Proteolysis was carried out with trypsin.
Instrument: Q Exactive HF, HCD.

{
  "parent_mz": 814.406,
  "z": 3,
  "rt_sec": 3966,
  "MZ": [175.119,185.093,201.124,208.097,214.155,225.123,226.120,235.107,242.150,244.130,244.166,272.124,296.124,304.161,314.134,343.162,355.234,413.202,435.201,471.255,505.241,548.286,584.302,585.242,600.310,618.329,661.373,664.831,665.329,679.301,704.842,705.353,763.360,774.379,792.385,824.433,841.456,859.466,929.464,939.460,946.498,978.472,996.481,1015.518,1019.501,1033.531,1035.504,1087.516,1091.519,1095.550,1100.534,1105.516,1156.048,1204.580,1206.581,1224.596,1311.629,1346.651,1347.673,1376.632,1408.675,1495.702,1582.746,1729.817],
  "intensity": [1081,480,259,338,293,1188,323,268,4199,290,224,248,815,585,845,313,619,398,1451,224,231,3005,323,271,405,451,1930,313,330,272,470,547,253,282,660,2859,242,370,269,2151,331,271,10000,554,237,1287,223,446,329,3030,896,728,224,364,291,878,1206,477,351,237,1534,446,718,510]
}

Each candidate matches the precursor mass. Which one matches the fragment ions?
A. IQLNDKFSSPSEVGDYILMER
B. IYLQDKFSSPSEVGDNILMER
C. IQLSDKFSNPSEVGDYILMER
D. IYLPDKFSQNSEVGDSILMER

Answer: A, IQLNDKFSSPSEVGDYILMER. Matches (b and y ions) = 25 for A, 5 for B, 18 for C and 6 for D.

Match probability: 0.99
Identified fragments:
| m/z | ion |
|---|---|
| 175.119 | y1 |
| 304.161 | y2 |
| 435.201 | y3 |
| 548.286 | y4 |
| 661.373 | y5 |
| 824.433 | y6 |
| 939.460 | y7 |
| 996.481 | y8 |
| 1095.550 | y9 |
| 1224.596 | y10 |
| 1311.629 | y11 |
| 1408.675 | y12 |
| 704.842 | y12^2+ |
| 1495.702 | y13 |
| 1582.746 | y14 |
| 1729.817 | y15 |
| 929.464 | y16^2+ |
| 1100.534 | y19^2+ |
| 242.150 | b2 |
| 355.234 | b3 |
| 584.302 | b5 |
| 859.466 | b7 |
| 946.498 | b8 |
| 1033.531 | b9 |
| 1346.651 | b12 |
| 978.472 | y8-H2O |
| 1206.581 | y10-H2O |
| 1091.519 | y19-H2O^2+ |
| 1156.048 | y20-NH3^2+ |
| 225.123 | b2-NH3 |
| 841.456 | b7-H2O |
| 1015.518 | b9-H2O |
| 600.310 | b11-H2O^2+ |
| 664.831 | b12-H2O^2+ |
| 214.155 | a2 |
| 185.093 | internal SP |
| 235.107 | internal FS |
| 244.130 | internal DK |
| 272.124 | internal SSP |
| 296.124 | internal PSE-H2O |
| 314.134 | internal PSE |
| 343.162 | internal LND |
| 413.202 | internal PSEV |
| 471.255 | internal LNDK |
| 505.241 | internal NDKF |
| 665.329 | b12-H2O^2+ 13C |